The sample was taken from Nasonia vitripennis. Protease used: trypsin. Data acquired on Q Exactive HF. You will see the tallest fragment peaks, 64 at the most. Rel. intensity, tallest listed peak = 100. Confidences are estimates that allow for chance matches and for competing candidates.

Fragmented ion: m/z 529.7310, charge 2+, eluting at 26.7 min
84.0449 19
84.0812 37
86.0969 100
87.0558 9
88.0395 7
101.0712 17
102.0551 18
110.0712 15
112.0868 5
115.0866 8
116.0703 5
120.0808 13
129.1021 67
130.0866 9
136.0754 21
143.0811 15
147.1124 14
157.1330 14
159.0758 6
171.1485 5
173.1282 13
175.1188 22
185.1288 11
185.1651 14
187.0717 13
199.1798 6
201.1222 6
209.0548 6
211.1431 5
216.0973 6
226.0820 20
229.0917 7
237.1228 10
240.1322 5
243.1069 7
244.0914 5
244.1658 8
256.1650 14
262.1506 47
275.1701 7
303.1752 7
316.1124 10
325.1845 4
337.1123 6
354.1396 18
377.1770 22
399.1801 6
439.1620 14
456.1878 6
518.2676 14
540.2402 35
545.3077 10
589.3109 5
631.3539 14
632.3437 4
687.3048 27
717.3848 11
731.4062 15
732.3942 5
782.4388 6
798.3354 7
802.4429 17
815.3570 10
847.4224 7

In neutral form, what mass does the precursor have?
A neutral mass of 1057.447 Da follows from (m/z − 1.00728) × 2.

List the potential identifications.
ENQFYDSR
Chance of being right: 99%

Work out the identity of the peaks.
84.0449: imm E-H2O
87.0558: imm N
88.0395: imm D
101.0712: imm Q
102.0551: a1
112.0868: imm R-NH3
120.0808: imm F
136.0754: imm Y
175.1188: y1
216.0973: a2
226.0820: b2-H2O
244.0914: b2
262.1506: y2
354.1396: b3-H2O
377.1770: y3
399.1801: y6-H2O++
540.2402: y4
687.3048: y5
798.3354: y6-NH3
815.3570: y6